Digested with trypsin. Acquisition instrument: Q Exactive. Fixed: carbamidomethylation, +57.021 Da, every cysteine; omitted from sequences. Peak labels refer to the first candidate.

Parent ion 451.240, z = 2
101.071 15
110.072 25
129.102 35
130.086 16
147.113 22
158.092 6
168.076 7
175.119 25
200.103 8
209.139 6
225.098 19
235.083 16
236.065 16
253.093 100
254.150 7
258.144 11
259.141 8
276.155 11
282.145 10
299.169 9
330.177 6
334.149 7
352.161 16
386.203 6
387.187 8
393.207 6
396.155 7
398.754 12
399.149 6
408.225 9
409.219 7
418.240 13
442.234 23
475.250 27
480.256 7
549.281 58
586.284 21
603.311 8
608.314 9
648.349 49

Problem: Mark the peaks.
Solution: y(1)-H2O 129.10 | y(4) 475.25 | prec-H2O(2+) 442.23 | y(1) 147.11 | y(5)-NH3 586.28 | y(1)-NH3 130.09 | a(1) 101.07 | y(2) 276.16 | y(2)-H2O 258.14 | b(3)-NH3 282.15 | b(3) 299.17 | b(6)-H2O 608.31 | y(3)-NH3 387.19 | y(5) 603.31 | b(5)-H2O 480.26 | b(2)-H2O 168.08 | b(4)-H2O 409.22 | a(2) 158.09 | y(3)-H2O 386.20

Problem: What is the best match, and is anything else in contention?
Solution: QGLQAQEK
Posterior probability: 0.99
Apparently also in the isolation window: DHVMAATR [z=2] - y(1) 175.12 | b(2) 253.09 | b(3) 352.16 | y(4) 418.24 | y(5) 549.28 | y(6) 648.35